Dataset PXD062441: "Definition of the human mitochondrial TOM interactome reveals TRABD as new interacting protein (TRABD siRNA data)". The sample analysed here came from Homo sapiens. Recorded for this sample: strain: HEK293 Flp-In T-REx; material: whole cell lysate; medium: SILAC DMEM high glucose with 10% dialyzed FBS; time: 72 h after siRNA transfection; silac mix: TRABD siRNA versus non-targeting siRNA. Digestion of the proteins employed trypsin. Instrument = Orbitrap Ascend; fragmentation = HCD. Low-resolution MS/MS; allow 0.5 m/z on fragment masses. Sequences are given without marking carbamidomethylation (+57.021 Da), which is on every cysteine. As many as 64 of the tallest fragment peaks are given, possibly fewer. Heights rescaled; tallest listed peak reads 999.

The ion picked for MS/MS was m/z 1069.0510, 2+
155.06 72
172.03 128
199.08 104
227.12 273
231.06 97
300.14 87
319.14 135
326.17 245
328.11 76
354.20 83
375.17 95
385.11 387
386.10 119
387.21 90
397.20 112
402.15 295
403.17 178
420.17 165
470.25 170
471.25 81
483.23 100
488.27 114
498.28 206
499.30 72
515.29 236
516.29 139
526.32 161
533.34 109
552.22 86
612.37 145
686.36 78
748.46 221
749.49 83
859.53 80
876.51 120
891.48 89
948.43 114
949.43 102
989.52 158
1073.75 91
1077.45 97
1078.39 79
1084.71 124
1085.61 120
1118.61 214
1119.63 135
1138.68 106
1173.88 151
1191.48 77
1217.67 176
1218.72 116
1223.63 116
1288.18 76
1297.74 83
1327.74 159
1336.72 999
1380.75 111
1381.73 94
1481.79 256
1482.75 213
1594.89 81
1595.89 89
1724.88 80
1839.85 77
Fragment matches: 300.14 y2 +DR(+10), 526.32 y4 +LL, 1297.74 y13, 1839.85 y18, 483.23 b5, 1724.88 b18, 1594.89 b17-17, 1595.89 b17-17 M+1
Likeliest peptide: ALINADELASDVAGAEALLDR(+10)
Chance of being right: 0.30
Not ruled out: anything else (0.70)
Precursor neutral mass: 2136.087 Da